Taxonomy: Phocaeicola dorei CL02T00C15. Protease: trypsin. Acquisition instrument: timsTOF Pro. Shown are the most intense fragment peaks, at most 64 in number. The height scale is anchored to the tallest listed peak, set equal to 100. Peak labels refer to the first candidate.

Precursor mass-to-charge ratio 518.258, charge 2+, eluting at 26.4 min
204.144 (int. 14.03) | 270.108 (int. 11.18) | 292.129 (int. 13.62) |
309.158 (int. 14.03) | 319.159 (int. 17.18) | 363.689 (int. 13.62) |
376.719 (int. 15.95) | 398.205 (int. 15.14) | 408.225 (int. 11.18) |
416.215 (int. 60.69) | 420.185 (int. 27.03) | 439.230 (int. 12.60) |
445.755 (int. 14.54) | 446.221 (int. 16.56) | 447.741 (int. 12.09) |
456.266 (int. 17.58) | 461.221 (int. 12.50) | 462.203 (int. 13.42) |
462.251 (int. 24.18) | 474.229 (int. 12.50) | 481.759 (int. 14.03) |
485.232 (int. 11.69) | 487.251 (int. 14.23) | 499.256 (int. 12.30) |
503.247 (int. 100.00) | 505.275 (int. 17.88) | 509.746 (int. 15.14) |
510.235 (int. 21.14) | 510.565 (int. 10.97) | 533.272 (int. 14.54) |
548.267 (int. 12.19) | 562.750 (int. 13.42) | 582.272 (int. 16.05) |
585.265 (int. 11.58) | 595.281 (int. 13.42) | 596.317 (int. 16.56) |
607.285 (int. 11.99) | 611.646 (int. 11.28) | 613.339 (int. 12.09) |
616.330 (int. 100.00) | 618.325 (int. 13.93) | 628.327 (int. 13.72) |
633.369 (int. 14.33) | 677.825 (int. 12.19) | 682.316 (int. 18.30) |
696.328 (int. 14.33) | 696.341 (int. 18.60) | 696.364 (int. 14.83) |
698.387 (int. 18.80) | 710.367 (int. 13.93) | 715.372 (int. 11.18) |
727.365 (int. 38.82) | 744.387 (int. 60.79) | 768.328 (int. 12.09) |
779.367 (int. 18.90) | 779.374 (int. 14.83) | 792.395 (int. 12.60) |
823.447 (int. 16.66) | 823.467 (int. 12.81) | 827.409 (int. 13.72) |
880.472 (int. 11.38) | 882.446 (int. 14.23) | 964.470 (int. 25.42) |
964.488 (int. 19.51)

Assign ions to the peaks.
319.159 y3 +DGK
416.215 y4 +P
503.247 y5 +S
616.330 y6 +I
744.387 y7 +Q
964.470 y9 +GY
292.129 b3 +AGY
420.185 b4 +Q
533.272 b5 +I
398.205 y4-H2O
485.232 y5-H2O
727.365 y7-NH3
363.689 y7-H2O 2+
474.229 y9-NH3 2+
505.275 a5
509.746 precursor-NH3 2+
270.108 int. PDG

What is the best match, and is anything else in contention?
AGYQISPDGK
Estimated probability: 99%